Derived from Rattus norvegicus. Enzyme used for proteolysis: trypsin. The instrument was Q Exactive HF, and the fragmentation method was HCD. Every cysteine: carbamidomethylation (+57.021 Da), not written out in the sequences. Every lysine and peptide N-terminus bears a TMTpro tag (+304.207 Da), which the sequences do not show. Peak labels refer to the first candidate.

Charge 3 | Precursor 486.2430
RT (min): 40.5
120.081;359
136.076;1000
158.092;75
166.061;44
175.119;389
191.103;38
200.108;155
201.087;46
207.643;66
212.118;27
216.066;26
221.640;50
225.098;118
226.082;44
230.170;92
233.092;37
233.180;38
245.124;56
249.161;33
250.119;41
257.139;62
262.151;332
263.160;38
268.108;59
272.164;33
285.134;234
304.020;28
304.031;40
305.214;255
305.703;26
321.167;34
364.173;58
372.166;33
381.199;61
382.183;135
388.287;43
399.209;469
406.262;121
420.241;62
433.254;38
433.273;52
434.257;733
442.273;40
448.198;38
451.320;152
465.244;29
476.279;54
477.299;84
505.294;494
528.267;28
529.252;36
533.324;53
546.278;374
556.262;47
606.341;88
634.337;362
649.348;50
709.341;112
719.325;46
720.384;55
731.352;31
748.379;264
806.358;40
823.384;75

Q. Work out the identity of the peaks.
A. 136.076 immonium Y, 434.257 b1, 505.294 b2, 399.209 y3, 175.119 y1, 546.278 y4, 634.337 b3, 120.081 immonium F, 262.151 y2, 748.379 b4, 305.214 whole tag, 285.134 internal-FH, 200.108 y3++, 382.183 y3-NH3, 406.262 a1, 225.098 internal-HS, 709.341 y5, 606.341 a3, 477.299 a2, 823.384 y6, 158.092 y1-NH3, 257.139 internal-FH-CO, 381.199 y3-H2O, 245.124 y2-NH3, 720.384 a4, 201.087 internal-AE, 806.358 y6-NH3, 448.198 internal-YFH, 191.103 y3-H2O++, 529.252 y4-NH3, 372.166 internal-FHS, 731.352 b4-NH3, 528.267 y4-H2O

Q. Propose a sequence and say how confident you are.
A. EAENYFHSR (prob. 0.99)

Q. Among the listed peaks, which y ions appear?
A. y1, y2, y3, y4, y5 and y6.